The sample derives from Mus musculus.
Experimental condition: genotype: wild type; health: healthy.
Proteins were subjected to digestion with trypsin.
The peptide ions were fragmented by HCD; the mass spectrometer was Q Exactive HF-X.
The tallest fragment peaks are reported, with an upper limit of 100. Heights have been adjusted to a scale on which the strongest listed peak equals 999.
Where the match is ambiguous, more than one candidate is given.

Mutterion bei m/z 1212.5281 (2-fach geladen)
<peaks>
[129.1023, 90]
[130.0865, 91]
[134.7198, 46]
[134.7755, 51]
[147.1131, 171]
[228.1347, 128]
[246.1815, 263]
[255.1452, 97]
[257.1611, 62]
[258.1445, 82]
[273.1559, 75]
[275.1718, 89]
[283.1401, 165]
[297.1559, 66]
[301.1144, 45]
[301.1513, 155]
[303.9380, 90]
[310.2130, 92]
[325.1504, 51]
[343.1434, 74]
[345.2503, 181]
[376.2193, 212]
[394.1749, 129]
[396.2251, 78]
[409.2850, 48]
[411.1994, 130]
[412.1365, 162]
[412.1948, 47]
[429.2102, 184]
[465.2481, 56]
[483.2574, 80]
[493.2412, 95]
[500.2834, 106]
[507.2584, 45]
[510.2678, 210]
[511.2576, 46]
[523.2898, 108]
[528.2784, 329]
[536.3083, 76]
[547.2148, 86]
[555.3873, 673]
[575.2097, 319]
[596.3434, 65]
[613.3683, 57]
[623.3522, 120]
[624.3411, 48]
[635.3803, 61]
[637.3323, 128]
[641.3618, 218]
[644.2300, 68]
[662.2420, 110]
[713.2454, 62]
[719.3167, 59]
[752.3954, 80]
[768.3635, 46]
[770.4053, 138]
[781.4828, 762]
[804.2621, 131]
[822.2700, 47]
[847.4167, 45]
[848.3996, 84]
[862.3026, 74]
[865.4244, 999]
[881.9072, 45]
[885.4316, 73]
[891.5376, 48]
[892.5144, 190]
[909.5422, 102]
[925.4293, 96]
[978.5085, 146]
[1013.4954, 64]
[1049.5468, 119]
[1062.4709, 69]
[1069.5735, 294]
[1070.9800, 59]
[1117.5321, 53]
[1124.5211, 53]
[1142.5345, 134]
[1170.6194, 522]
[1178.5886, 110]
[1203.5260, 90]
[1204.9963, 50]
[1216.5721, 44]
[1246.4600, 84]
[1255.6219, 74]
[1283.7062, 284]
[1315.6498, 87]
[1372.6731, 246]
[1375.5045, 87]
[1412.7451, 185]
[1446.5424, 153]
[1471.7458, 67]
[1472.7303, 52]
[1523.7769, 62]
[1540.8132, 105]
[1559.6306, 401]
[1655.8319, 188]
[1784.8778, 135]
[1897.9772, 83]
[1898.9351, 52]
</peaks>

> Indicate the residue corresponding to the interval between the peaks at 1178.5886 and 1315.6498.
The spacing of 137.0612 matches histidine (H), whose residue mass is 137.0589.

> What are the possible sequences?
[Gln->pyro-Glu]-QGDQYSC[Carbamidomethyl]MVGHEALPMNFTQK (prob. 0.99)

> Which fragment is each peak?
147.1131	y_1
275.1718	y_2
376.2193	y_3
523.2898	y_4
637.3323	y_5
865.4244	y_7
978.5085	y_8
1049.5468	y_9
1178.5886	y_10
1315.6498	y_11
1372.6731	y_12
1471.7458	y_13
881.9072	y_15++
925.4293	y_16++
1070.9800	y_18++
575.2097	b_5
662.2420	b_6
822.2700	b_7
1246.4600	b_11
1375.5045	b_12
1446.5424	b_13
1559.6306	b_14
129.1023	y_1-H2O
130.0865	y_1-NH3
257.1611	y_2-H2O
258.1445	y_2-NH3
847.4167	y_7-H2O
848.3996	y_7-NH3
1062.4709	y_18-NH3++
644.2300	b_6-H2O
804.2621	b_7-H2O
547.2148	a_5
1203.5260	prec-H2O++
301.1144	int GDQ
343.1434	int PMN
719.3167	int PMNFTQ
Likely also present: GGSVQVLEDQELTC[Carbamidomethyl]QPEPLVVK [z=2] - y_2 246.1815, b_4 301.1513, y_3 345.2503, b_5 429.2102, b_6 528.2784, y_5 555.3873, b_7 641.3618, b_8 770.4053, y_7 781.4828, b_9 885.4316, y_8 909.5422, b_10 1013.4954, y_9 1069.5735, b_11 1142.5345, y_10 1170.6194, b_12 1255.6219, y_11 1283.7062, y_12 1412.7451, y_13 1540.8132, y_14 1655.8319, y_15 1784.8778